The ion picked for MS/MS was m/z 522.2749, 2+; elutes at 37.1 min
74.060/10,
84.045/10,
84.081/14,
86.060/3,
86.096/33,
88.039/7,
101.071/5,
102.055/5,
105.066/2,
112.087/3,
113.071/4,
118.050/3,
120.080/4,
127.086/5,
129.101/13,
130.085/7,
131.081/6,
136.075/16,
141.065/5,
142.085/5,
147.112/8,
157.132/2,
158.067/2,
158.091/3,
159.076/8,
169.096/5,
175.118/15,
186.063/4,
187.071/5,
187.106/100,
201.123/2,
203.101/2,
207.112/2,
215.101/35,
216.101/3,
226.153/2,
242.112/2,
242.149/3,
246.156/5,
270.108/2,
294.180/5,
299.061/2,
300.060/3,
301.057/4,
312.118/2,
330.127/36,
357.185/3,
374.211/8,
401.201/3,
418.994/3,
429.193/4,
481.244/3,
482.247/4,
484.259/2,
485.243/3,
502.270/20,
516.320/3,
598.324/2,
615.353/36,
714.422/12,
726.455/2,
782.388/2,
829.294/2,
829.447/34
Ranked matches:
1) DVDVLQQAR, 99%
Modified residues: none
Molecular formula: C43H74N14O16
Calculated mass: 1042.5407 Da
Mass error: -5.2 ppm
Intensity explained: 68%
Bonds covered: 7 of 8
Measured neutral mass: 1042.535 Da
Order taken from the database: D1-V2
Annotated peaks:
ion	m/z
imm. Q-NH3	84.045
imm. L/I	86.096
a1	88.039
imm. Q	101.071
imm. R-NH3	112.087
y1-NH3	158.091
y1	175.118
a2	187.106
b2	215.101
internal LQ	242.149
y2	246.156
b3-H2O	312.118
b3	330.127
y3-NH3	357.185
y3	374.211
a4	401.201
b4	429.193
y4-H2O	484.259
y4-NH3	485.243
y4	502.270
y5-NH3	598.324
y5	615.353
y6	714.422
y7	829.447

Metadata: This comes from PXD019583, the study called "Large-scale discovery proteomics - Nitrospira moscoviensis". The sample was prepared from Nitrospira moscoviensis. Sample conditions: run type: fraction series; strain: M-1; genome: NZ_CP011801.1; material: cells; medium: NOB mineral salts medium with nitrite; setting: membrane bioreactor, steady state; extract: soluble protein fraction, high pH reversed-phase fractionated; fraction: high pH fraction 2. Digested with trypsin. MS instrument: Q Exactive.